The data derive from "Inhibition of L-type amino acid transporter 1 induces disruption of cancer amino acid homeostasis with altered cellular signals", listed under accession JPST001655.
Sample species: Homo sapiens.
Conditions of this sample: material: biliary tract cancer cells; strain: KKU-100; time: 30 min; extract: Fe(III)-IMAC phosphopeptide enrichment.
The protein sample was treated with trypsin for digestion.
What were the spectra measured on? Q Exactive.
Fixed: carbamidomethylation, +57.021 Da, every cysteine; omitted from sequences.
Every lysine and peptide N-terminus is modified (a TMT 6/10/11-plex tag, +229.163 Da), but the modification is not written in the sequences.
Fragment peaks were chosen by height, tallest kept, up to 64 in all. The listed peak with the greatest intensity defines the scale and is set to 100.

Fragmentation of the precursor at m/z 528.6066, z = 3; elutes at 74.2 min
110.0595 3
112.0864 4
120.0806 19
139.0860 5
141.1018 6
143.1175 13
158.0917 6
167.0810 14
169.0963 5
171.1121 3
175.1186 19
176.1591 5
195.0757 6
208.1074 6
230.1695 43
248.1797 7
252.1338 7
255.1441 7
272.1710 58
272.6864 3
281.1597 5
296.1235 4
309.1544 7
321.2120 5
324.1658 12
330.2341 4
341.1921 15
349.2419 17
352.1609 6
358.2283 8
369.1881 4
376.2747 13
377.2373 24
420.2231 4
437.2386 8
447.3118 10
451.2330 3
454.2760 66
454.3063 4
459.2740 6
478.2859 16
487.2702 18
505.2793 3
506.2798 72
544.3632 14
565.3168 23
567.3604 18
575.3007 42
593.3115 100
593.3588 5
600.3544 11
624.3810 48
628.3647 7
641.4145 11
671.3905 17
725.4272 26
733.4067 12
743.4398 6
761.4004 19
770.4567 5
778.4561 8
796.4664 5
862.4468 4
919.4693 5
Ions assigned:
175.1186  y1+ +R
272.1710  y2+ +P
377.2373  b1+ +F
506.2798  b2+ +E
593.3115  b3+ +S
761.4004  b5+ +PA
862.4468  b6+ +T
919.4693  b7+ +G
158.0917  y1-NH3+
255.1441  y2-NH3+
341.1921  y3-H3PO4+
454.2760  y4-H3PO4+
567.3604  y5-H3PO4+
324.1658  y5-H2O++
624.3810  y6-H3PO4+
725.4272  y7-H3PO4+
796.4664  y8-H3PO4+
575.3007  b3-H2O+
349.2419  a1+
478.2859  a2+
565.3168  a3+
733.4067  a5+
141.1018  PA-CO internal
143.1175  GI-CO internal
169.0963  PA internal
171.1121  GI internal
112.0864  imm R-NH3
120.0806  imm F
230.1695  intact tag
Leading candidate: FESPATGILS(ph)PR
ID confidence: confident
PTMs: phosphorylation on S10; Calculated monoisotopic mass: 1582.7959 Da; Precursor error: +1.3 ppm; Bonds covered: 8 of 11; Protein's organism: Homo sapiens; Order not fixed by the main ion series: P4-A5, I8-S10